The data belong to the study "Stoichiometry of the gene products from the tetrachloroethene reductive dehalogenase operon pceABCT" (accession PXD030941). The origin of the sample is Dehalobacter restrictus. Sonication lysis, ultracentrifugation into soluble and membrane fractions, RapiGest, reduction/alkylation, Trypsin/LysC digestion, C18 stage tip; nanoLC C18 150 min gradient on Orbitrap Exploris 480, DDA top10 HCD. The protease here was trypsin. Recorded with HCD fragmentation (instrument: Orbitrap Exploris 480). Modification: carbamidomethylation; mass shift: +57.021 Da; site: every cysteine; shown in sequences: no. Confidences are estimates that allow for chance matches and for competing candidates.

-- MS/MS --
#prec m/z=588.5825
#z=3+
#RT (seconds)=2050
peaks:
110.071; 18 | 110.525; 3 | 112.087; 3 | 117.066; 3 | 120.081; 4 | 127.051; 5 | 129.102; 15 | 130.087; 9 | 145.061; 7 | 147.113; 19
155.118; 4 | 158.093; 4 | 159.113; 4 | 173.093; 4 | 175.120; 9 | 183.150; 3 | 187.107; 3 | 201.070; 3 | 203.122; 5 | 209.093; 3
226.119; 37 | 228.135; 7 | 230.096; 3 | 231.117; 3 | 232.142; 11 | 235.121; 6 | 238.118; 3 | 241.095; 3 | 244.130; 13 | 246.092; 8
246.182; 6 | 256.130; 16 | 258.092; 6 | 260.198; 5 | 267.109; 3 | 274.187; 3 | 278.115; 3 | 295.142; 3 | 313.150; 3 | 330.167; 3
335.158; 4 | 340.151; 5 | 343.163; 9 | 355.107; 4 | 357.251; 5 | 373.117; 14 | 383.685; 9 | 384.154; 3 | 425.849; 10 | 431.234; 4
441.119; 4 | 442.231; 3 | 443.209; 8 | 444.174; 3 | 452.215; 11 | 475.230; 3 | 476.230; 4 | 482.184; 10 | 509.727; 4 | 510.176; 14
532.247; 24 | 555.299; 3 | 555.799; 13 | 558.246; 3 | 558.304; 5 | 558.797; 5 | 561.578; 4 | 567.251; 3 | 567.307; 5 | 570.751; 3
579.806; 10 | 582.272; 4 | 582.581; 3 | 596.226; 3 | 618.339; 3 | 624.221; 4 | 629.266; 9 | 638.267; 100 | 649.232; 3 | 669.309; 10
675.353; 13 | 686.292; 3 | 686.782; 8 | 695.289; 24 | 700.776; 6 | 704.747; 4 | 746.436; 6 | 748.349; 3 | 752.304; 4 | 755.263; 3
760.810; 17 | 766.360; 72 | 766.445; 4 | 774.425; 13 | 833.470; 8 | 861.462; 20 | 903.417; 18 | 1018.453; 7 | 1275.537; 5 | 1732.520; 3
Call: GSVMNPCDHPHGGGEGR - 0.99
Chemical formula: C69H106N26O25S2; Error: -0.4 ppm; Explained intensity: 61%; Backbone bonds with an ion: 12 of 16; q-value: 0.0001; From protein: Large ribosomal subunit protein uL2 (rplB, A0A857DFG9); Position in protein: 222-238; Species: Dehalobacter restrictus; Order not fixed by the main ion series: G1-S2, P6-C7, G13-E15
Ions assigned: {"y1": 175.120, "y2": 232.142, "y5": 475.230, "y5²⁺": 238.118, "y6": 532.247, "y7": 669.309, "y7²⁺": 335.158, "y8": 766.360, "y8²⁺": 383.685, "y9": 903.417, "y9²⁺": 452.215, "y10": 1018.453, "y10²⁺": 509.727, "y12": 1275.537, "y12²⁺": 638.267, "y13²⁺": 695.289, "y14²⁺": 760.810, "b2": 145.061, "b3": 244.130, "y1-NH3": 158.093, "y8-H2O": 748.349, "y9-H2O²⁺": 443.209, "y12-H2O²⁺": 629.266, "y13-H2O²⁺": 686.292, "y13-NH3²⁺": 686.782, "y14-NH3²⁺": 752.304, "b2-H2O": 127.051, "b3-H2O": 226.119, "a2": 117.066, "precursor-H2O³⁺": 582.581, "internal-SV-CO": 159.113, "internal-SV": 187.107, "internal-VM-CO": 203.122, "internal-PC-CO": 230.096, "internal-VM": 231.117, "internal-HP": 235.121, "internal-MN": 246.092, "internal-PC": 258.092, "internal-PCD": 373.117, "internal-PCDH": 510.176, "imm H": 110.071, "imm R-NH3": 112.087}